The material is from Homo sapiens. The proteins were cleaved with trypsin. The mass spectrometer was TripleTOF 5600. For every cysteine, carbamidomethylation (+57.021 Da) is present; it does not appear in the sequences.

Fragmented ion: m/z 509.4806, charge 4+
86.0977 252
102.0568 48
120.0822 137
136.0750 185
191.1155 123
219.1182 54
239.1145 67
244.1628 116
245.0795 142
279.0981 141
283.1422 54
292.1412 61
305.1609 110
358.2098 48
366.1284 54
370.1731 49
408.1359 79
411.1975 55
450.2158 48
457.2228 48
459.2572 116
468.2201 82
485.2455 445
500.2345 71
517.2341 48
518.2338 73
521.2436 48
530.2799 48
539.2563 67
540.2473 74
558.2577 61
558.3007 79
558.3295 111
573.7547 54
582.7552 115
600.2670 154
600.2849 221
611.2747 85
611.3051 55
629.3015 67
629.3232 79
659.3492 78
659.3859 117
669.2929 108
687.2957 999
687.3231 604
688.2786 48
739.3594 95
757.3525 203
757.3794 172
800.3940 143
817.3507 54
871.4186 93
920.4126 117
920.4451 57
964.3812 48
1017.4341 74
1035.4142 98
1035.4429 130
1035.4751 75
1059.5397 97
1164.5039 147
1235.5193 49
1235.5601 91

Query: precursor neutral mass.
2033.893 Da, calculated as (m/z − 1.00728) × 4.

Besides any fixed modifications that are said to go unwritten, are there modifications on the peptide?
Nope.

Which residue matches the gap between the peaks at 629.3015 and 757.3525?
Taking the difference yields 128.0510, in agreement with glutamine (Q), residue mass 128.0586.

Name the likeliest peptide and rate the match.
AFTHTAQYDEAISDYFR, probability 99%

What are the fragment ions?
  687.3231 y5
  485.2455 y3
  86.0977 imm(L/I)
  600.2849 y4
  757.3525 b7
  136.0750 imm(Y)
  1164.5039 b10
  800.3940 y6
  279.0981 int. YD
  120.0822 imm(F)
  1035.4429 b9
  191.1155 a2
  920.4126 b8
  582.7552 b10^2
  305.1609 y2-NH3
  669.2929 y5-H2O
  739.3594 b7-H2O
  871.4186 y7
  468.2201 y3-NH3
  408.1359 int. YDE
  1017.4341 b9-H2O
  540.2473 b5-H2O
  518.2338 b9^2
  239.1145 int. TH
  629.3015 b6
  558.2577 b5
  411.1975 int. THTA
  611.3051 b6-H2O
  366.1284 int. SDY
  573.7547 b10-H2O^2
  1235.5193 b11
  370.1731 b7-H2O^2
  457.2228 b4